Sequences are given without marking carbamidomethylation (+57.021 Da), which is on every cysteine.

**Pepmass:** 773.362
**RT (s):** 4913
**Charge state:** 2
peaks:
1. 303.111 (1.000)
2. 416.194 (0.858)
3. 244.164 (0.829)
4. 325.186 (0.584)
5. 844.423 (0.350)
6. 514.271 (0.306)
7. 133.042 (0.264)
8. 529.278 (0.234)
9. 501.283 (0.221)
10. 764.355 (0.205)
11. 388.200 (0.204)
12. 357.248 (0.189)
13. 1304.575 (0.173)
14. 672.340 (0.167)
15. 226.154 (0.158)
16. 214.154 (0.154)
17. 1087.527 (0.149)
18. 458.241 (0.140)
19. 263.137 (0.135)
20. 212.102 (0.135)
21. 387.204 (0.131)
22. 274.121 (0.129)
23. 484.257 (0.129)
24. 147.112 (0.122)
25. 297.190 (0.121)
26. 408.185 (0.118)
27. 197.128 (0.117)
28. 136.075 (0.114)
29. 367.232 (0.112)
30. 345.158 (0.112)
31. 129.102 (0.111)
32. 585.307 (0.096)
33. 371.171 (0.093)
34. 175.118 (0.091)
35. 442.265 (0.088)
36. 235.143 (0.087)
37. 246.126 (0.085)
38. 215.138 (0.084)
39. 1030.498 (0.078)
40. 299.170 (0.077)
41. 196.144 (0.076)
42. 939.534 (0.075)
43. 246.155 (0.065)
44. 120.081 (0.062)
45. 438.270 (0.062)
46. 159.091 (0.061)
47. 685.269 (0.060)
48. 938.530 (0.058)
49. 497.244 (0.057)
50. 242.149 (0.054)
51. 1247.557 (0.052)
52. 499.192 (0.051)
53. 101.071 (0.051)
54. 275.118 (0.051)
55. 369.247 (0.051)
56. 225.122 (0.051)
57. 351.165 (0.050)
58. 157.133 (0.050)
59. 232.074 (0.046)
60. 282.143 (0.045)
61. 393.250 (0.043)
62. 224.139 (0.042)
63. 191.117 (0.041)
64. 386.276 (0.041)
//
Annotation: a1+ (101.071) | C(cam) immonium (133.042) | W immonium (159.091) | y1+ (175.118) | a2+ (214.154) | b2-H2O+ (224.139) | b2-NH3+ (225.122) | b2+ (242.149) | y2+ (246.155) | b3-NH3+ (282.143) | b3+ (299.170) | GWAT internal (416.194) | y5-NH3+ (497.244) | b5-NH3+ (499.192) | y5+ (514.271) | y6+ (585.307) | y7+ (672.340) | b6-NH3+ (685.269) | precursor-H2O++ (764.355) | y9+ (844.423) | y10+ (1030.498) | y11+ (1087.527) | y12+ (1247.557) | y13+ (1304.575)
Peptide call: QLGCGWATSAPGNAR
Reliability: 99%
Modifications: only the fixed ones; Molecular formula: C64H100N22O21S; Calculated mass: 1544.7154 Da; Share of listed intensity explained: 36%; Backbone bonds with an ion: 10 of 14; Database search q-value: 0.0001; Residues the ladder does not order: Q1-L2, A7-T8, P11-N13

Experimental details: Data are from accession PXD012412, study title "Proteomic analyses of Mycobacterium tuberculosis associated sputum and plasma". Species listed for the study: Mycobacterium tuberculosis and Homo sapiens. Proteins digested by filter-aided sample preparation (FASP) with trypsin; shotgun LC-MS/MS on an Ultimate 3000 nano-LC coupled to a Q Exactive mass spectrometer, data-dependent acquisition. Proteins were subjected to digestion with trypsin. The spectra come from Q Exactive, and fragmentation was by HCD.